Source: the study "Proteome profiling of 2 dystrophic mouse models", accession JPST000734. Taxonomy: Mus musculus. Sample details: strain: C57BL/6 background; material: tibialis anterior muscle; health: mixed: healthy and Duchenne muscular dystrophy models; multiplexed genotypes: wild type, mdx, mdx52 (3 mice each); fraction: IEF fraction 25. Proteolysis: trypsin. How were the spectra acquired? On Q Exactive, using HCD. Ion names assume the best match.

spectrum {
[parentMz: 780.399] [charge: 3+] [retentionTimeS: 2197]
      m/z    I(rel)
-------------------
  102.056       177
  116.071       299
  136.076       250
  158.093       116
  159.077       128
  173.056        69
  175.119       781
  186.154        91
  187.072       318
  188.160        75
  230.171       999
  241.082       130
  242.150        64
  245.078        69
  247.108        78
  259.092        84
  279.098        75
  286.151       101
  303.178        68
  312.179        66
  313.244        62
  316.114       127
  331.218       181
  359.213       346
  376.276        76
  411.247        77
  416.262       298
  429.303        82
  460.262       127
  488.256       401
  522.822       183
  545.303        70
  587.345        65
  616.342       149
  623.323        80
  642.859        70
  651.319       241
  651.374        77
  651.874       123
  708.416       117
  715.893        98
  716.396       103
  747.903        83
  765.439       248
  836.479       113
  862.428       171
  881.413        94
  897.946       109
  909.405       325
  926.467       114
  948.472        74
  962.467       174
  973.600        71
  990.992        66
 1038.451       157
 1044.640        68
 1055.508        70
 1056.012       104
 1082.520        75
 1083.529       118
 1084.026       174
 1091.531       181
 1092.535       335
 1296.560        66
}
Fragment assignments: 175.119 = y1 +R | 303.178 = y2 +Q | 416.262 = y3 +L | 545.303 = y4 +E | 616.342 = y5 +A | 973.600 = y6 +K[TMT6plex] | 1044.640 = y7 +A | 522.822 = y7++ | 587.345 = y8++ +E | 651.374 = y9++ +Q | 715.893 = y10++ +E | 926.467 = y13++ +YEE | 990.992 = y14++ +Q[Deamidated] | 359.213 = b1 +[TMT6plex]-E | 488.256 = b2 +Q[Deamidated] | 651.319 = b3 +Y | 909.405 = b5 +EE | 1038.451 = b6 +E | 862.428 = b10++ | 897.946 = b11++ +A | 962.467 = b12++ +E | 158.093 = y1-NH3 | 286.151 = y2-NH3 | 642.859 = y9-NH3++ | 331.218 = a1 | 460.262 = a2 | 623.323 = a3 | 881.413 = a5 | 241.082 = internal EE-H2O | 242.150 = internal LQ | 259.092 = internal EE | 429.303 = internal AK[TMT6plex] | 102.056 = imm E | 136.076 = imm Y | 230.171 = whole tag | 716.396 = y10++ iso1
Call: [TMT6plex]-EQ[Deamidated]YEEEQEAK[TMT6plex]AELQR (99%)
PTMs: a TMT 6/10/11-plex tag on the N-terminus, deamidation on Q2 and a TMT 6/10/11-plex tag on K10 | Formula: C94[13C]8H161N23[15N]2O37 | Theoretical neutral mass: 2338.1694 Da | Intensity explained: 66% | Bonds covered: 13 of 14 | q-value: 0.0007 | Observed mass: 2338.175 Da | Order not shown by the fragments: none